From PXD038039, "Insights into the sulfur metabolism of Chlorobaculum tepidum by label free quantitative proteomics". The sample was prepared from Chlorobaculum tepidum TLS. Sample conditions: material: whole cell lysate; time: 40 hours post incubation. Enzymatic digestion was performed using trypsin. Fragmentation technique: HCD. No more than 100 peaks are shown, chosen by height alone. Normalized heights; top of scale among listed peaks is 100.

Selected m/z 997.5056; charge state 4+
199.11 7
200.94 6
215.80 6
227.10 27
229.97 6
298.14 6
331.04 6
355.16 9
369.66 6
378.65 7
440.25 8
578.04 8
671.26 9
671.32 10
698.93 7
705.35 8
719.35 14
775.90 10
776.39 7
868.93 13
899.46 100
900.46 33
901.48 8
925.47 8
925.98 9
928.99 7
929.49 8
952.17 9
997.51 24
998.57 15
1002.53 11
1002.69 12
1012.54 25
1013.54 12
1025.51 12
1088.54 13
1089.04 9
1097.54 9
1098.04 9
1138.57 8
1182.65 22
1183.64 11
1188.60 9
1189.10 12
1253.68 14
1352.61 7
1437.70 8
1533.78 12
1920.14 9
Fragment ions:
899.46 → y(7)
1012.54 → y(8) +L
1182.65 → y(10) +GL
1253.68 → y(11) +A
1437.70 → b(13)
719.35 → b(13)^2
775.90 → b(14)^2 +I
868.93 → b(15)^2 +W
925.47 → b(16)^2 +L
1025.51 → b(18)^2 +AE
1097.54 → b(20)^2 +SG
1088.54 → b(20)-18^2
1188.60 → b(22)-18^2
997.51 → p^4
199.11 → internal-PE-28
227.10 → internal-PE
298.14 → internal-PEA
355.16 → internal-PEQ
776.39 → b(14)^2 M+1
900.46 → y(7) M+1
925.98 → b(16)^2 M+1
1013.54 → y(8) M+1
1089.04 → b(20)-18^2 M+1
1098.04 → b(20)^2 M+1
1183.64 → y(10) M+1
1189.10 → b(22)-18^2 M+1
Putative peptide: AAQM[Oxidation]FTLAHELAHIWLAESGLSNPEAGLLPEQQIER, probability 90%
Chemical formula: C177H276N48O55S; Explained intensity: 69%; Backbone bonds with an ion: 10 of 35; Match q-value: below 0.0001; Taxon: Chlorobaculum tepidum; Precursor neutral mass: 3985.993 Da; Order not shown by the fragments: A1-H13, A17-E18, S19-G20, L21-E25, G27-L28, P30-R36